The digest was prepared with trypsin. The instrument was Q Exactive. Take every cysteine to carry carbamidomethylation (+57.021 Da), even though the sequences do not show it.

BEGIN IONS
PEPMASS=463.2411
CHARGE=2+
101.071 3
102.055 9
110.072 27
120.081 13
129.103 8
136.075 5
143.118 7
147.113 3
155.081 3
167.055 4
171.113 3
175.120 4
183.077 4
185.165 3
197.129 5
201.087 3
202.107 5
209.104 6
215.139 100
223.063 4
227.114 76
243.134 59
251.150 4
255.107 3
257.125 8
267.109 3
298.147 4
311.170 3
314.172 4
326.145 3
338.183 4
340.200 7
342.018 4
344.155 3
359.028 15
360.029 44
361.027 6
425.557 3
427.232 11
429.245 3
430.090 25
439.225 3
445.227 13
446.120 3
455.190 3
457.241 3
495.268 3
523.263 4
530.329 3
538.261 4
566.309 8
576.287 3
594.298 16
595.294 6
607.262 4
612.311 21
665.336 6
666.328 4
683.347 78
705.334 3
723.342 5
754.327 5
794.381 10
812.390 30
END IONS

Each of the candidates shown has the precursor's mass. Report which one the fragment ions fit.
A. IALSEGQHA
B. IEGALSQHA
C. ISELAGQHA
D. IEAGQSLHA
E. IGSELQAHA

D, which is IEAGQSLHA. For the b and y ions, the match counts are 2 for A, 4 for B, 2 for C, 8 for D and 4 for E.

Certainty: almost certain
Peak annotations:
  101.07 imm(Q)
  102.06 imm(E)
  110.07 imm(H)
  183.08 int(EA-H2O)
  201.09 int(EA)
  209.10 y2-H2O
  215.14 a2
  227.11 y2
  243.13 b2
  251.15 int(LH)
  257.13 int(AGQ)
  298.15 y6-NH3++
  314.17 b3
  338.18 int(SLH)
  340.20 y3
  344.16 int(AGQS)
  427.23 y4
  538.26 y5-NH3
  594.30 y6-H2O
  612.31 y6
  665.34 y7-H2O
  666.33 y7-NH3
  683.35 y7
  794.38 y8-H2O
  812.39 y8